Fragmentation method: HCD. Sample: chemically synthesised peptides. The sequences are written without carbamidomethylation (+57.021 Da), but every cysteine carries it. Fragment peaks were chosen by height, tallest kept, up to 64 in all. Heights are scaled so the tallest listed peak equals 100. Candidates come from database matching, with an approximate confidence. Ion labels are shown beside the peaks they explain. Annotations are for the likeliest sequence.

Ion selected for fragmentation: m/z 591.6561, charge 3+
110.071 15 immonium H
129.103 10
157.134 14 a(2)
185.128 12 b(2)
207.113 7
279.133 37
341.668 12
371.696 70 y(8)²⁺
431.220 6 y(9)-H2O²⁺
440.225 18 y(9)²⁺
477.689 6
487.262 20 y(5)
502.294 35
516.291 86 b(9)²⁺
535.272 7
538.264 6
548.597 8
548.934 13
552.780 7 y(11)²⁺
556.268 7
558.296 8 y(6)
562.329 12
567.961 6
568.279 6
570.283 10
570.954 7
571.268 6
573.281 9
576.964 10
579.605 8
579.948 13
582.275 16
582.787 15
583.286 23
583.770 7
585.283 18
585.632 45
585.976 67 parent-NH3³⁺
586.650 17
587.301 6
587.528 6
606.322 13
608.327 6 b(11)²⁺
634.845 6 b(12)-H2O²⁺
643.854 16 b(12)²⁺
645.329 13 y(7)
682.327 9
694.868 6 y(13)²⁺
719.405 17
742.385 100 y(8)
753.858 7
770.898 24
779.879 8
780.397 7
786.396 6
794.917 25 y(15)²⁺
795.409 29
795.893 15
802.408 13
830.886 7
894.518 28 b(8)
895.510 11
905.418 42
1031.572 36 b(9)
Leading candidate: ALSLRQPQHPSAPASGR
Est. probability: 99%
PTMs: none | Calculated monoisotopic mass: 1771.9442 Da | Precursor mass error: +1.3 ppm | Measured neutral mass: 1771.946 Da | Residues whose order the peaks leave open: A1-L2, S3-L4, R5-Q6, P7-Q8, P13-R17